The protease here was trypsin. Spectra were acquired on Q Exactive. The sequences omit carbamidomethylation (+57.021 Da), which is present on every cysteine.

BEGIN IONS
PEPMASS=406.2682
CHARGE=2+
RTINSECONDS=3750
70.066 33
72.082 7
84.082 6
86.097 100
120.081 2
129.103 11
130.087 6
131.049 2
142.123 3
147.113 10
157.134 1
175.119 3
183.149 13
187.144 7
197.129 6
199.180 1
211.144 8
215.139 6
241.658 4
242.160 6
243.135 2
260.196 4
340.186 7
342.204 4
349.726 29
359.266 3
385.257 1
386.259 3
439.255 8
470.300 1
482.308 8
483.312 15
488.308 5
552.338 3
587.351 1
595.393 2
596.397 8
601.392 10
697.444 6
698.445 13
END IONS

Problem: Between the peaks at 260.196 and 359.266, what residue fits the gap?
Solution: The gap is 99.070, which matches valine (V), residue mass 99.068.

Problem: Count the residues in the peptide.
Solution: It contains 7 residues.

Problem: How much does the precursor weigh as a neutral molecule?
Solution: 810.522 Da; that is (m/z − 1.00728) times 2.

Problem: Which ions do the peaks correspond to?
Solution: {"147.113": "y_1", "260.196": "y_2", "359.266": "y_3", "488.308": "y_4", "601.392": "y_5", "698.445": "y_6", "349.726": "y_6²⁺", "211.144": "b_2", "552.338": "b_5", "129.103": "y_1-H2O", "130.087": "y_1-NH3", "470.300": "y_4-H2O", "183.149": "a_2", "215.139": "int LE-CO", "243.135": "int LE", "340.186": "int PLE", "342.204": "int LEV", "439.255": "int PLEV", "70.066": "immonium P", "72.082": "immonium V", "84.082": "immonium K-NH3", "86.097": "immonium L/I"}

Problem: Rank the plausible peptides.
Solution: LPLEVLK (0.99)